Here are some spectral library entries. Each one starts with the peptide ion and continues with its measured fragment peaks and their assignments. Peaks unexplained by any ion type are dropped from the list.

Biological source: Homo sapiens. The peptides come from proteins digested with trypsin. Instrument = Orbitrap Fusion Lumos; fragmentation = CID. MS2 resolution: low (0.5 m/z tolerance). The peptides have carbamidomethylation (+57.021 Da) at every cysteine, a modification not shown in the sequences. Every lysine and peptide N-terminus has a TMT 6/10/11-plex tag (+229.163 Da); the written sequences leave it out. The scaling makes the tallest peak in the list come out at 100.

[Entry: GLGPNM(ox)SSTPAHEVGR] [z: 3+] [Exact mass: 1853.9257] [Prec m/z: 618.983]
331.20 8 [y3]
383.27 30 [y7^2]
400.26 8 [b2]
408.32 64 [b6^2]
457.35 18 [b3]
460.29 10 [y4]
477.34 18 [y9^2]
520.95 5 [y10^2]
668.48 30 [b5 or y6]
698.59 8 [b12^2]
763.03 16 [b13^2]
765.46 100 [y7]
766.41 10 [y7 M+1]
812.53 12 [b14^2]
815.48 10 [b6]
841.08 5 [b15^2]
866.52 20 [y8]
902.54 10 [b7]
953.59 13 [y9]
989.58 6 [b8]
1040.60 11 [y10]
1090.63 18 [b9]
//
ID confidence: high, 99%

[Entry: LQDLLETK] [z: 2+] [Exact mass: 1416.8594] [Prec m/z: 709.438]
315.31 6 [a1]
343.27 15 [b1]
376.29 13 [y1]
443.41 3 [a2]
471.35 12 [b2]
477.40 33 [y2]
586.39 100 [b3]
587.39 3 [b3 M+1]
606.47 23 [y3]
671.53 2 [a4]
699.48 17 [b4]
700.47 20 [parent-H2O^2]
719.53 16 [y4]
784.58 2 [a5]
812.61 19 [b5]
832.64 88 [y5]
833.66 3 [y5 M+1]
913.61 2 [a6]
929.56 2 [y6-H2O]
941.66 32 [b6]
947.65 20 [y6]
1024.65 2 [b7-H2O]
1042.62 6 [b7]
1057.69 3 [y7-H2O]
1058.70 6 [y7-NH3]
1075.71 26 [y7]
//
ID confidence: high, 99%

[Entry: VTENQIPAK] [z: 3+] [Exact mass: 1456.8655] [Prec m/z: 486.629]
272.75 32 [y3^2]
376.38 8 [y1]
377.34 2 [y1 M+1]
401.33 15 [b5^2]
447.43 12 [y2]
448.48 4 [y2 M+1]
457.87 100 [b6^2]
544.46 84 [y3]
545.40 5 [y3 M+1]
801.52 21 [b5]
802.50 1 [b5 M+1]
914.61 15 [b6]
915.59 2 [b6 M+1]
//
ID confidence: high, 99%

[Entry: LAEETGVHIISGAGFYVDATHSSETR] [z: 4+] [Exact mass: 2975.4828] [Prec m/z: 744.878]
276.21 14 [y2]
445.00 10 [y8^2]
533.94 100 [b8^2]
579.39 20 [y5]
590.46 65 [b9^2]
647.05 28 [b10^2]
672.49 17 [b4]
690.54 26 [b11^2]
716.45 22 [y6]
735.41 11 [y13^2]
754.55 10 [b13^2]
783.15 35 [b14^2]
799.63 30 [y15^2]
817.50 14 [y7]
830.58 11 [b6]
842.88 40 [y16^2]
856.73 50 [b15^2]
888.56 27 [y8]
899.69 82 [y17^2]
901.27 35 [b24^3]
929.55 55 [b7]
938.16 24 [b16^2]
956.16 40 [y18^2]
978.57 41 [b17-H2O^2]
1003.56 24 [y9]
1045.00 9 [b18^2]
1102.64 15 [y10 or y21^2]
1265.73 9 [y11]
//
ID confidence: high, 99%

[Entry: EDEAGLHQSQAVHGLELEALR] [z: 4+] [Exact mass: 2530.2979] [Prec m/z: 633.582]
544.97 34 [b13^3]
555.54 28 [b8^2]
601.75 100 [y5 or b15^3]
603.40 23 [b3]
604.47 53 [y11^2]
644.06 21 [y18^3]
698.72 45 [b11^2]
712.25 26 [y13^2]
725.50 20 [y20^3 or b18^3]
730.52 17 [y6]
731.47 22 [b5]
748.20 46 [b12^2]
843.55 13 [y7]
844.65 43 [b6 or y15^2]
900.63 37 [y8]
1037.65 51 [y9]
//
ID confidence: high, 99%